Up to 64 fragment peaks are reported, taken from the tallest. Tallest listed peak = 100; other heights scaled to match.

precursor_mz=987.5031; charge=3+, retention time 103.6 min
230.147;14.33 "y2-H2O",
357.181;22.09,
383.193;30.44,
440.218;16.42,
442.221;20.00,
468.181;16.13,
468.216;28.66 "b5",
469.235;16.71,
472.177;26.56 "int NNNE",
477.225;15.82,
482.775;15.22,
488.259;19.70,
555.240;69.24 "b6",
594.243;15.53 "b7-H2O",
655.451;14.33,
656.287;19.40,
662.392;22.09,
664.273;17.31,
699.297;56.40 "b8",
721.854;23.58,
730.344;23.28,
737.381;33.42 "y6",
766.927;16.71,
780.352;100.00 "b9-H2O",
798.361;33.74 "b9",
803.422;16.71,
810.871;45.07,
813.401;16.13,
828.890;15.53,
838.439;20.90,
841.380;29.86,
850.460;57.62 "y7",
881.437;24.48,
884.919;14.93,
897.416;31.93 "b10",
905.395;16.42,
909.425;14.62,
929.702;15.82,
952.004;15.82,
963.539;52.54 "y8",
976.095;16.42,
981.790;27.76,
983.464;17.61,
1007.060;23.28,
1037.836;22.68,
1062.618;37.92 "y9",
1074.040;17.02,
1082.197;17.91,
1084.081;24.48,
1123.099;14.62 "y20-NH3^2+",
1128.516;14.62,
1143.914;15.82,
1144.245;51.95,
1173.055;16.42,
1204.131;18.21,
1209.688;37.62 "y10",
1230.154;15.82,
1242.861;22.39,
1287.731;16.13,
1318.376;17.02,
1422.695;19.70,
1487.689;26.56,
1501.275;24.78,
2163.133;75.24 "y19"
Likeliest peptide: [-17.0265]-QIDAGSGSVVGVNNNNEIFVLIDNIFTK
Match probability: 90%
Modifications: cyclisation to pyroglutamate on the N-terminus; Molecular formula: C131H206N34O44; Monoisotopic mass: 2959.4927 Da; Mass error: -1.8 ppm; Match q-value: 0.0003; From protein: Putative membrane protein (Q78BR1)

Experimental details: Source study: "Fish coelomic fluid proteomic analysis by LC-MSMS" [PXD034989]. Proteins were digested with trypsin. Note that the instrument was timsTOF Pro.